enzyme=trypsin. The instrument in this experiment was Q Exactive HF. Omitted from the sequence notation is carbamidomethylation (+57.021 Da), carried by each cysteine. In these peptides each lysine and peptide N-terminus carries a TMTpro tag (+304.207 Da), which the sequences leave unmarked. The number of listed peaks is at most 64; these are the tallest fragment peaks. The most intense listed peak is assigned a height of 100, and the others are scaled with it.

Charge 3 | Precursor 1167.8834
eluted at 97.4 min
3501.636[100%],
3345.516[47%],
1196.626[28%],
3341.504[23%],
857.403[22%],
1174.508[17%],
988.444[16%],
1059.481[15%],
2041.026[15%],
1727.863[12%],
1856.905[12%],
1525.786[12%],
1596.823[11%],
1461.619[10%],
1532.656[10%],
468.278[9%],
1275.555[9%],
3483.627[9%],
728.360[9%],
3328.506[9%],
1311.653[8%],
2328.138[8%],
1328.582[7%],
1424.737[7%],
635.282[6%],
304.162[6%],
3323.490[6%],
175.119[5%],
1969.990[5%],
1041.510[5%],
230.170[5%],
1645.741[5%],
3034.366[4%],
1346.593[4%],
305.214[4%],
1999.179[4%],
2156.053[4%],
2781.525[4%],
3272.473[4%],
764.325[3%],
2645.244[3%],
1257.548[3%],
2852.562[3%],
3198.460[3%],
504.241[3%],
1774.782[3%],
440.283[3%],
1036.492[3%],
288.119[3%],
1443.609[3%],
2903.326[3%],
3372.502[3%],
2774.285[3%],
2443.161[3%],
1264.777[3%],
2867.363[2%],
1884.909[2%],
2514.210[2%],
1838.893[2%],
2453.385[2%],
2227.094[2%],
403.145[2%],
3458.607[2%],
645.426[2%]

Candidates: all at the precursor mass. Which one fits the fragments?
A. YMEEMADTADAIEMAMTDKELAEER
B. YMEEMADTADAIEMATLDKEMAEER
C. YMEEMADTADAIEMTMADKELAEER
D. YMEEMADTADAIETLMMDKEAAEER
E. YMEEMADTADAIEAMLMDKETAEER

Option: B; peptide: YMEEMADTADAIEMATLDKEMAEER.

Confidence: near certain
Peak annotations: 175.12 y1; 288.12 int. ADT; 304.16 y2; 305.21 intact tag; 403.15 int. DTAD; 440.28 a1; 468.28 b1; 504.24 y4; 635.28 y5; 728.36 b3; 764.33 y6; 857.40 b4; 988.44 b5; 1059.48 b6; 1174.51 b7; 1196.63 y7; 1257.55 b8-H2O; 1275.56 b8; 1311.65 y8; 1328.58 b9-H2O; 1346.59 b9; 1424.74 y9; 1443.61 b10-H2O; 1461.62 b10; 1525.79 y10; 1532.66 b11; 1596.82 y11; 1645.74 b12; 1727.86 y12; 1774.78 b13; 1838.89 y13-H2O; 1856.91 y13; 1969.99 y14; 2041.03 y15; 2156.05 y16; 2227.09 y17; 2328.14 y18; 2443.16 y19; 2514.21 y20; 2645.24 y21; 2774.29 y22; 2867.36 b20; 2903.33 y23; 3034.37 y24; 3198.46 b23; 3501.64 parent